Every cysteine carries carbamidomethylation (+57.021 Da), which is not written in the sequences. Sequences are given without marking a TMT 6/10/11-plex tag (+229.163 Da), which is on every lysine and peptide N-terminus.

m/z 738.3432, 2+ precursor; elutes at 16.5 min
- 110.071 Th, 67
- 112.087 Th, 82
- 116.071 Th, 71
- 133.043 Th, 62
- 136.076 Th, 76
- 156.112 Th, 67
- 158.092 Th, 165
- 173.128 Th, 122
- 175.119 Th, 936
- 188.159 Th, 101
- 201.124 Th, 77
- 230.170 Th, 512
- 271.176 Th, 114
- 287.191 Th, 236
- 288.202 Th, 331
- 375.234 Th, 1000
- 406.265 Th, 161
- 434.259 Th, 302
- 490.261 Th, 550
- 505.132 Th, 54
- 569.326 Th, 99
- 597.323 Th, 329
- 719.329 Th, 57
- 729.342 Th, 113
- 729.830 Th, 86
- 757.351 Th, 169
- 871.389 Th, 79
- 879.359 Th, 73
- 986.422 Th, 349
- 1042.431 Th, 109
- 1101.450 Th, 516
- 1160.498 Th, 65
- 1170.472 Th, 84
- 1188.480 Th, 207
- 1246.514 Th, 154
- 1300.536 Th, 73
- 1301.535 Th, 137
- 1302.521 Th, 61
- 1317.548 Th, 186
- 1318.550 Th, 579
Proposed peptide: GFYCNDDSIR (near certain)
Molecular formula: C60[13C]4H95N16[15N]O21S | Calculated mass: 1474.6714 Da | Error: +0.3 ppm | Cleavages seen: 9 of 9 | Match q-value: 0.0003 | Organism: Gallus gallus | Precursor neutral mass: 1474.672 Da | Stretches of unproven order: none
Fragment assignments:
ion	m/z
imm R-NH3	112.09
imm C(cam)	133.04
imm Y	136.08
y1-NH3	158.09
internal SI-CO	173.13
y1	175.12
internal SI	201.12
cleaved tag	230.17
y2-NH3	271.18
b1	287.19
y2	288.20
y3	375.23
a2	406.27
b2	434.26
y4	490.26
internal CNDD	505.13
a3	569.33
b3	597.32
y6	719.33
p-H2O++	729.34
p-NH3++	729.83
b4	757.35
b5	871.39
y7	879.36
b6	986.42
y8	1042.43
b7	1101.45
b8-H2O	1170.47
b8	1188.48

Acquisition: Taxon: Gallus gallus. Bursa ground in liquid nitrogen, TCA/acetone precipitation, SDS lysis, trypsin digestion, TMT labelling and pooling, high-pH reversed-phase fractionation into 6 fractions; nanoLC (EASY-nLC 1000) Q Exactive Plus DDA. Conditions of this sample: strain: specific-pathogen-free chicken; material: bursa of Fabricius; fraction: 5. Cleavage enzyme: trypsin. Spectra were acquired by HCD fragmentation; the instrument was Q Exactive Plus.